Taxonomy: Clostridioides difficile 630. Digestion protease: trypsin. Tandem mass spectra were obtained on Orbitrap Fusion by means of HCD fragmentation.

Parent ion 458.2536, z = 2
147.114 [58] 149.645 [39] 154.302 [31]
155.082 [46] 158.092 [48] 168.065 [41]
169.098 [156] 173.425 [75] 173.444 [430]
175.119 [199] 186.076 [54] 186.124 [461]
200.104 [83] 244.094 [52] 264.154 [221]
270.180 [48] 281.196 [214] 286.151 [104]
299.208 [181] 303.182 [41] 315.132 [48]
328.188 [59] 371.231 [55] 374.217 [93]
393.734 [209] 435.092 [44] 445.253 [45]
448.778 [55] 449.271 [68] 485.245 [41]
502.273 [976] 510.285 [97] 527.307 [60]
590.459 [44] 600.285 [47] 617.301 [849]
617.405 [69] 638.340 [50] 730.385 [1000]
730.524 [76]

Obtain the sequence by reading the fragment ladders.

The precursor is at m/z 458.2536, its charge is 2+, and its neutral mass is 914.493 Da.

Starting from water plus a proton (19.018), the y series reads from the C-terminus:
y1 175.119: +156.101 = R
y2 303.182: +128.063 = Q
y3 374.217: +71.035 = A
y4 445.253: +71.036 = A
y5 502.273: +57.020 = G
y6 617.301: +115.028 = D
y7 730.385: +113.084 = L/I
MH+ minus the last y ion: 185.11 = a gap, perhaps G + K

Starting from a proton (1.007), the b series reads from the N-terminus:
b2 186.124: +185.117 = a gap, perhaps G + K
b3 299.208: +113.084 = L/I

Reading, N- to C-terminus: [gap 185.117]LDGAAQR (unresolved stretches are given as masses). Leu and Ile weigh the same, so both are written L.

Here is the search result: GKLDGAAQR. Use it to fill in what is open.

GK accounts for the 185.117 gap (calc. 185.116).
Total: 914.493 Da calculated, 914.493 Da from the precursor.

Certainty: 0.99
Explained peaks: 730.385 (y7); 502.273 (y5); 617.301 (y6); 186.124 (b2); 281.196 (b3-18); 175.119 (y1); 299.208 (b3); 169.098 (b2-17); 286.151 (y2-17); 374.217 (y3); 200.104 (AQ internal); 244.094 (DGA internal); 158.092 (y1-17); 315.132 (DGAA internal); 445.253 (y4); 485.245 (y5-17); 303.182 (y2)